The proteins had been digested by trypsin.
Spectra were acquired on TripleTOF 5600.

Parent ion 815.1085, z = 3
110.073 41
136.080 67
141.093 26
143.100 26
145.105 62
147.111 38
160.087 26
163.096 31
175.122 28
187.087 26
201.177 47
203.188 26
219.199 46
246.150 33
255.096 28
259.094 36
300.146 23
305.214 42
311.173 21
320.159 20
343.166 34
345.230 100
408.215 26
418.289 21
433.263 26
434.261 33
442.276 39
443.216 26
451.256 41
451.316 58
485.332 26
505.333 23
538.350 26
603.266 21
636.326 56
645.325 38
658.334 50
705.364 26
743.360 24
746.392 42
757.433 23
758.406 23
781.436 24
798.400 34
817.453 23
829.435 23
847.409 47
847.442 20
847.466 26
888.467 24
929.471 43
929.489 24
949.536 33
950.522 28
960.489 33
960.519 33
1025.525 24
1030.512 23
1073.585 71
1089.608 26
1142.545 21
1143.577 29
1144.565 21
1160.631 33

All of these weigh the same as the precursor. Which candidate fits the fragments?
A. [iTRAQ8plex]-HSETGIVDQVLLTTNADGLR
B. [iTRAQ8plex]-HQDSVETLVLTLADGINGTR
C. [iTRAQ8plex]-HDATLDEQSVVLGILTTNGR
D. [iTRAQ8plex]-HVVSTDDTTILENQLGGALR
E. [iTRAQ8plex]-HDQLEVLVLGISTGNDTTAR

Pick A, [iTRAQ8plex]-HSETGIVDQVLLTTNADGLR.

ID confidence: secure, 99%
Ions assigned: 110.073 -> immonium H; 175.122 -> y(1); 305.214 -> intact tag; 345.230 -> y(3); 442.276 -> b(1); 636.326 -> b(9)++; 645.325 -> y(6); 658.334 -> b(3); 746.392 -> y(7); 798.400 -> b(5)-H2O; 847.442 -> y(8); 929.489 -> b(6); 960.519 -> y(9); 1073.585 -> y(10); 1143.577 -> b(8)